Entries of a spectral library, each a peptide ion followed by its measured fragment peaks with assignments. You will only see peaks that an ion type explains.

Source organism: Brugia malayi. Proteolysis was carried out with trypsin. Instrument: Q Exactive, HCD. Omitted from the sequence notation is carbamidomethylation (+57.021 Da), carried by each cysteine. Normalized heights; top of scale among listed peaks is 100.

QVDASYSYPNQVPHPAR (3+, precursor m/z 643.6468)
  101.071 = 13 "a_1"
  110.071 = 20 "imm H"
  136.075 = 70 "imm Y"
  141.065 = 4 "int(AS-H2O)"
  141.102 = 6 "int(PA-CO)"
  158.092 = 4 "y_1-NH3"
  159.076 = 9 "int(AS)"
  169.097 = 10 "int(PA)"
  175.118 = 29 "y_1"
  184.107 = 5 "int(PN-CO)"
  187.071 = 8 "int(DA)"
  197.128 = 3 "int(VP)"
  200.139 = 34 "a_2"
  207.123 = 10 "int(PH-CO)"
  210.123 = 7 "b_2-H2O"
  211.107 = 16 "b_2-NH3"
  212.102 = 30 "int(PN)"
  223.107 = 27 "int(SY-CO)"
  228.133 = 8 "b_2"
  229.128 = 14 "y_2-NH3"
  233.091 = 3 "int(SY-H2O)"
  235.118 = 31 "int(PH)"
  243.108 = 6 "int(NQ)"
  251.102 = 9 "int(SY)"
  256.092 = 9 "int(DAS-H2O)"
  274.102 = 5 "int(DAS)"
  289.163 = 5 "y_5 2+"
  320.123 = 5 "int(SYS-H2O)"
  325.149 = 15 "b_3-H2O"
  326.133 = 20 "b_3-NH3"
  326.181 = 23 "y_3-NH3"
  338.133 = 5 "int(SYS)"
  340.160 = 32 "int(PNQ)"
  343.207 = 37 "y_3"
  394.208 = 3 "y_7-NH3 2+"
  396.186 = 7 "b_4-H2O"
  397.171 = 7 "b_4-NH3"
  439.228 = 7 "int(PNQV)"
  480.268 = 5 "y_4"
  483.216 = 5 "b_5-H2O"
  484.201 = 6 "b_5-NH3"
  508.273 = 29 "y_9 2+"
  560.291 = 4 "y_5-NH3"
  577.318 = 100 "y_5"
  589.805 = 8 "y_10 2+"
  633.320 = 9 "y_11 2+"
  637.641 = 15 "parent-H2O 3+"
  637.975 = 21 "parent-NH3 3+"
  646.280 = 3 "b_6-H2O"
  676.385 = 12 "y_6"
  714.852 = 5 "y_12 2+"
  715.354 = 8 "y_12 2+ isotope"
  733.314 = 5 "b_7-H2O"
  758.367 = 7 "y_13 2+"
  804.444 = 9 "y_7"
  851.401 = 7 "y_15 2+"
  851.903 = 9 "y_15 2+ isotope"
  896.376 = 7 "b_8-H2O"
  918.493 = 7 "y_8"
  1015.541 = 29 "y_9"
Confidence: firm, 99%